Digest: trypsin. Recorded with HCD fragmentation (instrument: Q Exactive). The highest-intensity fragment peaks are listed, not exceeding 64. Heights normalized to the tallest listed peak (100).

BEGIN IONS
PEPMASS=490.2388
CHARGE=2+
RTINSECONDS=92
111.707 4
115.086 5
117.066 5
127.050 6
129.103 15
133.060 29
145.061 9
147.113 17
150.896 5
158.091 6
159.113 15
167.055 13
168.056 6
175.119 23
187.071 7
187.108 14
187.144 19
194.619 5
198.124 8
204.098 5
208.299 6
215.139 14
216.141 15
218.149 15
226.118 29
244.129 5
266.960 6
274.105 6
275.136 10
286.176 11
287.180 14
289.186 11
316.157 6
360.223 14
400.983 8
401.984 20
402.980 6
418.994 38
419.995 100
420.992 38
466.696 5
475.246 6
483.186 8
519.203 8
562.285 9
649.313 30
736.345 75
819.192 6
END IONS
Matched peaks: 147.11 [y1+ +K], 218.15 [y2+ +A], 289.19 [y3+ +A], 360.22 [y4+ +A], 475.25 [y5+ +D], 562.29 [y6+ +S], 649.31 [y7+ +S], 736.35 [y8+ +S], 145.06 [b2+ +GS], 244.13 [b3+ +V], 129.10 [y1-H2O+], 316.16 [y7-H2O++], 127.05 [b2-H2O+], 226.12 [b3-H2O+], 117.07 [a2+], 274.11 [int SDA]
Peptide: GSVSSSDAAAK [0.99]
Modified residues: none | Calculated mass: 978.4618 Da | Mass error: +1.3 ppm | Cleavages seen: 9 of 10 | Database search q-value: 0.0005 | Stretches of unproven order: G1-S2